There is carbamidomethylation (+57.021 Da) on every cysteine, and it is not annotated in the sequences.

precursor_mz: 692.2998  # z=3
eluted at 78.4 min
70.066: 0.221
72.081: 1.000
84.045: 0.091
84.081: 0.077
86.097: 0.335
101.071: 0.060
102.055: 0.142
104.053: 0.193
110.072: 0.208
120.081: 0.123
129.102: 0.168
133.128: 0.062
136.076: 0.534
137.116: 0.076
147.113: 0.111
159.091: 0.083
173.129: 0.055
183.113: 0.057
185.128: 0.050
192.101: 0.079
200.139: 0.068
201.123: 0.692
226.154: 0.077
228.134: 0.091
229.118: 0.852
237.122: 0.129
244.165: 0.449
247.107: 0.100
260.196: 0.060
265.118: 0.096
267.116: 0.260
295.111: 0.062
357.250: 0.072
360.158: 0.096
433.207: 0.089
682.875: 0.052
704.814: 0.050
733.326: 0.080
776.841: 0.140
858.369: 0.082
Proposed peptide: VEMYSGSDDDDDFNKLPK, very likely, 90%
PTMs: none
Molecular formula: C88H131N21O35S
Intensity explained: 81%
Bond coverage: 8 of 17
Protein match: Eukaryotic translation initiation factor 5B (EIF5B, O60841)
Residues: 131-148
Measured neutral mass: 2073.878 Da
Residues the ladder does not order: V1-E2, S7-K15
Peaks accounted for: P immonium at 70.066 | V immonium at 72.081 | E-H2O immonium at 84.045 | K-NH3 immonium at 84.081 | L/I immonium at 86.097 | E immonium at 102.055 | M immonium at 104.053 | F immonium at 120.081 | y1-H2O at 129.102 | Y immonium at 136.076 | y1 at 147.113 | a2 at 201.123 | y2-H2O at 226.154 | b2 at 229.118 | y2 at 244.165 | int. MY-CO at 267.116 | int. MY at 295.111 | y3 at 357.250 | b3 at 360.158 | y12++ at 704.814 | y13++ at 733.326 | y14++ at 776.841 | y15++ at 858.369

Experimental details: The specimen is from Homo sapiens. Conditions of this sample: strain: U2OS; material: cells; extract: nuclear fraction; method: SILAC labelling, Q Exactive. Proteolysis was carried out with trypsin. Frag. method: HCD.